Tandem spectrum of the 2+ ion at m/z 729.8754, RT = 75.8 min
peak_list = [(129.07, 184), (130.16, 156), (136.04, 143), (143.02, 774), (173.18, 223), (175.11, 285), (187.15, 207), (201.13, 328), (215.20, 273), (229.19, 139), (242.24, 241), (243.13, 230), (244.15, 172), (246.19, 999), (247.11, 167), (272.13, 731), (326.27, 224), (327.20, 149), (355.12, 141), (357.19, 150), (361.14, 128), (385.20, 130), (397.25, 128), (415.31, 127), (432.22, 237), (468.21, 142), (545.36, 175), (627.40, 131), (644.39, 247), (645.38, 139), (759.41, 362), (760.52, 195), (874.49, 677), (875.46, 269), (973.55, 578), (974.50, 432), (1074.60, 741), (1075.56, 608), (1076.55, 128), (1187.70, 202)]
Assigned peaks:
143.02  b2
175.11  y1
229.19  y2-NH3
246.19  y2
272.13  b3
357.19  a4
361.14  y3
385.20  b4
415.31  y4-NH3
432.22  y4
468.21  b5-H2O
545.36  y5
627.40  y6-NH3
644.39  y6
759.41  y7
760.52  y7 isotope
874.49  y8
875.46  y8 isotope
973.55  y9
974.50  y9 isotope
1074.60  y10
1075.56  y10 isotope
1187.70  y11
Interpretation: AAELTVDDVIADAR - 99%
PTMs: none; Elemental formula: C61H103N17O24; Theoretical neutral mass: 1457.7362 Da; Cleavages seen: 12 of 13; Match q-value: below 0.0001; Protein's organism: Mycolicibacterium smegmatis; Precursor neutral mass: 1457.736 Da; Residues the ladder does not order: none

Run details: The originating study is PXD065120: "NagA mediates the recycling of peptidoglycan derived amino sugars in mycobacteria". This sample is of Mycolicibacterium smegmatis origin. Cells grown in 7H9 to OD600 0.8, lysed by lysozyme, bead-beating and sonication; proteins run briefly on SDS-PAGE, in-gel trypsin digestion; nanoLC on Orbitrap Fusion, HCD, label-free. The enzyme used for digestion was trypsin. Acquisition was done on Orbitrap Fusion. Low-resolution MS/MS; allow 0.5 m/z on fragment masses.